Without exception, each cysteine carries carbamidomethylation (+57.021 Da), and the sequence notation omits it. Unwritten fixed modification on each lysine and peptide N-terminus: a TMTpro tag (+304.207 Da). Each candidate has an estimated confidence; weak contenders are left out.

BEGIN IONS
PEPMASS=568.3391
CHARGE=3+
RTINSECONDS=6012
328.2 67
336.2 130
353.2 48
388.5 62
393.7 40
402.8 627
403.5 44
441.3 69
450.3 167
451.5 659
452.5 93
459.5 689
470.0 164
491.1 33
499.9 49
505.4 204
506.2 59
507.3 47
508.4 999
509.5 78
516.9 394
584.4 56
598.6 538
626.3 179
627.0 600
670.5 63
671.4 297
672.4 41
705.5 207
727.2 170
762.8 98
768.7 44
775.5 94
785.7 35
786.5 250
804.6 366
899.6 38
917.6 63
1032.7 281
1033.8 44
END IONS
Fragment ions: y1 +K 451.5, y2 +G 508.4, y3 +Y 671.4, y3(2+) 336.2, y4 +D 786.5, y5 +I 899.6, y6(2+) +V 499.9, y9(2+) +GPV 626.3, b4 705.5, b5 +V 804.6, b5(2+) 402.8, b6 +I 917.6, b6(2+) 459.5, b7 +D 1032.7, b7(2+) 516.9, b8(2+) +Y 598.6, y5-H2O(2+) 441.3, y5(2+) or b6-H2O(2+) 450.3, y1 iso1 452.5, y2 iso1 509.5, y3 iso1 672.4, b7 iso1 1033.8
Interpretation: FGPVVIDYGK
Assignment confidence: secure, 99%
Not ruled out: none close
Calculated monoisotopic mass: 1701.9951 Da
Error: +0.2 ppm
Explained intensity: 76%
Bonds covered: 7 of 9
Protein's organism: Mus musculus
Observed mass: 1701.995 Da

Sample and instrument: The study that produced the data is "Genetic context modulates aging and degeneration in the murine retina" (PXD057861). Material from Mus musculus was analysed. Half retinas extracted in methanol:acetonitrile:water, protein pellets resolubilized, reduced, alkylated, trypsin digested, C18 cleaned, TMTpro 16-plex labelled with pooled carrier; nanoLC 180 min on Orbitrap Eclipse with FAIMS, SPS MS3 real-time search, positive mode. Sample details: material: retina; mixed conditions: nine mouse strains at 4, 12 and 18 months, both sexes, plus pooled carrier channel. The protease here was trypsin. Instrument used: Orbitrap Eclipse. Fragmentation used: CID. Expect fragment mass errors of up to 0.5 m/z.